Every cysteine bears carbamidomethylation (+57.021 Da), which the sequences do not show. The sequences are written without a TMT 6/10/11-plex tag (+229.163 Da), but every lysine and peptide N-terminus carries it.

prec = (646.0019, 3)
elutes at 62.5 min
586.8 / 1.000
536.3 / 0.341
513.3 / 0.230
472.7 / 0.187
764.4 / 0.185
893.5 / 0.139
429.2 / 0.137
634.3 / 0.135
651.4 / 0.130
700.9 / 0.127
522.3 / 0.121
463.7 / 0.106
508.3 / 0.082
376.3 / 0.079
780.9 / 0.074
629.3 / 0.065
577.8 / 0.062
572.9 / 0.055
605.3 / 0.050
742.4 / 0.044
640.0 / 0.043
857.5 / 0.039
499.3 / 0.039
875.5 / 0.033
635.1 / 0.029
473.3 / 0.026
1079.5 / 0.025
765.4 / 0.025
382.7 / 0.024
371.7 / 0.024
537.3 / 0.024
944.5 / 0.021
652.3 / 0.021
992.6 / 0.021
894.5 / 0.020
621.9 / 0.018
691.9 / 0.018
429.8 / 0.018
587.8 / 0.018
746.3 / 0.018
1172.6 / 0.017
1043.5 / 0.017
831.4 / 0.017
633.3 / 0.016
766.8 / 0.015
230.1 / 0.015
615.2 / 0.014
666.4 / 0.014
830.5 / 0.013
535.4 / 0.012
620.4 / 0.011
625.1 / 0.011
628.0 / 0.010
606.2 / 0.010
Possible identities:
#1 VFEHDSVELN(+0.98)CK	very strong, 99%
Modifications: deamidation on N10
Calculated monoisotopic mass: 1934.9814 Da
Protein: S-formylglutathione hydrolase (ESD, P10768)
Location: 18-29
Order not shown by the fragments: V1-E3
Fragment annotation:
586.8 / 1.000 [b8++]
536.3 / 0.341 [y2]
513.3 / 0.230 [b7-H2O++]
472.7 / 0.187 [b6++]
764.4 / 0.185 [y4]
893.5 / 0.139 [y5]
429.2 / 0.137 [b5++]
634.3 / 0.135 [y3-NH3 or b9-H2O++]
651.4 / 0.130 [y3]
700.9 / 0.127 [b10++]
522.3 / 0.121 [b7++]
463.7 / 0.106 [b6-H2O++]
508.3 / 0.082 [n/a]
376.3 / 0.079 [y1]
780.9 / 0.074 [b11++]
629.3 / 0.065 [n/a]
577.8 / 0.062 [b8-H2O++]
572.9 / 0.055 [n/a]
605.3 / 0.050 [b3]
742.4 / 0.044 [b4]
640.0 / 0.043 [parent-H2O+++]
857.5 / 0.039 [b5]
499.3 / 0.039 [n/a]
875.5 / 0.033 [y5-H2O]
635.1 / 0.029 [n/a]
473.3 / 0.026 [n/a]
1079.5 / 0.025 [y7]
765.4 / 0.025 [y4 isotope]
382.7 / 0.024 [y4++]
371.7 / 0.024 [b4++]
537.3 / 0.024 [y2 isotope]
944.5 / 0.021 [b6]
652.3 / 0.021 [y3 isotope]
992.6 / 0.021 [y6]
894.5 / 0.020 [y5 isotope]
621.9 / 0.018 [n/a]
691.9 / 0.018 [n/a]
429.8 / 0.018 [n/a]
587.8 / 0.018 [n/a]
746.3 / 0.018 [n/a]
1172.6 / 0.017 [b8]
1043.5 / 0.017 [b7]
831.4 / 0.017 [n/a]
633.3 / 0.016 [n/a]
766.8 / 0.015 [n/a]
230.1 / 0.015 [n/a]
615.2 / 0.014 [n/a]
666.4 / 0.014 [n/a]
830.5 / 0.013 [n/a]
535.4 / 0.012 [n/a]
620.4 / 0.011 [n/a]
625.1 / 0.011 [n/a]
628.0 / 0.010 [n/a]
606.2 / 0.010 [b3 isotope]

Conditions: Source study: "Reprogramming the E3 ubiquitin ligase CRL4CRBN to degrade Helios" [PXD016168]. In terms of species, the sample is from Homo sapiens. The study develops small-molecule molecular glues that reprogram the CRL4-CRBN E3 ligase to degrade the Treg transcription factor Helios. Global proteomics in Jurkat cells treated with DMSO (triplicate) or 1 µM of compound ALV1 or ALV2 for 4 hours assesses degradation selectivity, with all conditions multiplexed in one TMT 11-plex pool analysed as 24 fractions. Digestion was done with trypsin. Run on Orbitrap Fusion Lumos, fragmented with CID. Fragment tolerance: 0.5 m/z.